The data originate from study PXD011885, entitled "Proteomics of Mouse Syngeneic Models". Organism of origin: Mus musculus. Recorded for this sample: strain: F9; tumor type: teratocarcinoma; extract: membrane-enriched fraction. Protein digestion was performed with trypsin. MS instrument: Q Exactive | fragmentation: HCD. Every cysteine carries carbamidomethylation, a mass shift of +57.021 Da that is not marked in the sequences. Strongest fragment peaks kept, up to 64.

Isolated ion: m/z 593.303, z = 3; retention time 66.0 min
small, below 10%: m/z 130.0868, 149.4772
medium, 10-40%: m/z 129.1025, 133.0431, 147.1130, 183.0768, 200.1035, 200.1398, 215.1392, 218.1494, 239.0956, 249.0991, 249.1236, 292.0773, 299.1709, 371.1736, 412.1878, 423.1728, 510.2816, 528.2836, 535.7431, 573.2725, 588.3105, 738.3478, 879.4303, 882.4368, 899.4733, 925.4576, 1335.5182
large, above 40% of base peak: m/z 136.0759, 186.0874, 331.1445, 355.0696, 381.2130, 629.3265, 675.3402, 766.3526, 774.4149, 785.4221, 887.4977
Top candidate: AQTAHEGALNGVTFYAK (almost certain)
Modified residues: none
Chemical formula: C79H120N22O25
Calculated mass: 1776.8795 Da
Bond coverage: 9 of 16
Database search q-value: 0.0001
Protein: Lanosterol synthase (Lss, Q8BLN5)
What each peak is: 129.1025 [y1-H2O]; 130.0868 [y1-NH3]; 136.0759 [immonium Y]; 147.1130 [y1]; 183.0768 [b2-NH3]; 200.1035 [b2]; 200.1398 [y2-H2O]; 218.1494 [y2]; 249.1236 [int TF]; 299.1709 [int ALN]; 381.2130 [y3]; 412.1878 [int TFY]; 528.2836 [y4]; 629.3265 [y5]; 766.3526 [b8]; 785.4221 [y7]; 879.4303 [b9]; 882.4368 [y8-NH3]; 899.4733 [y8]